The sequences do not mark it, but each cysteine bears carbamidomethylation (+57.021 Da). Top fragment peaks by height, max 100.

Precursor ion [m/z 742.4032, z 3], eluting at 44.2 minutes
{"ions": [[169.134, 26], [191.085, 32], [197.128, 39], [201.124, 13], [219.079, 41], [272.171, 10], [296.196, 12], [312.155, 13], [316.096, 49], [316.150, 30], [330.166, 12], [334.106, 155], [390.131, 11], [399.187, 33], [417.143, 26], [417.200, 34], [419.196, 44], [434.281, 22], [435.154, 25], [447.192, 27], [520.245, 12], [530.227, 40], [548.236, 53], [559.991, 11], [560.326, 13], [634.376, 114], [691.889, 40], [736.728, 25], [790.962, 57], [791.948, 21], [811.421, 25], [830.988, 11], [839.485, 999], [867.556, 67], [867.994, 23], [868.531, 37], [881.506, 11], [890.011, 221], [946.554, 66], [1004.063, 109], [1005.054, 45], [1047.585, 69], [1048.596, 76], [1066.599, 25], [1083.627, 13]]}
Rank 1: MSDLTPVVDAITDALLAARPR (prob. 0.99)
PTMs: none; Formula: C96H165N27O31S; Calculated mass: 2224.1886 Da; Precursor mass error: -0.4 ppm; Matched intensity: 87%; Bonds covered: 11 of 20; Source protein: 11-beta-hydroxysteroid dehydrogenase type 2 (HSD11B2, P80365); Taxon: Homo sapiens; Precursor neutral mass: 2224.188 Da
Ion assignments: {"272.171": "y2", "867.556": "y8", "434.281": "y8^2+", "1083.627": "y10", "634.376": "y12^2+", "691.889": "y13^2+", "790.962": "y15^2+", "839.485": "y16^2+", "890.011": "y17^2+", "946.554": "y18^2+", "1004.063": "y19^2+", "1047.585": "y20^2+", "219.079": "b2", "334.106": "b3", "447.192": "b4", "548.236": "b5", "1066.599": "y10-NH3", "881.506": "y17-NH3^2+", "316.096": "b3-H2O", "530.227": "b5-H2O", "191.085": "a2", "419.196": "a4", "520.245": "a5", "736.728": "precursor-NH3^3+", "169.134": "PV-CO internal", "197.128": "PV internal", "296.196": "PVV internal", "312.155": "DLT-H2O internal", "316.150": "SDL internal", "330.166": "DLT internal", "417.200": "SDLT internal"}

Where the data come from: Organism of origin: Homo sapiens. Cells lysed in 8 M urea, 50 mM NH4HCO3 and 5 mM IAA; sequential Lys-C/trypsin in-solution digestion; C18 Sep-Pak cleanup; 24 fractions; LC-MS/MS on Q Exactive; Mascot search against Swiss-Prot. Sample details: run type: fraction series; strain: Hep3B; material: cells; health: hepatocellular carcinoma; method: Q Exactive, data-dependent LC-MS/MS; fraction: fraction 21. Tandem mass spectra were obtained by HCD.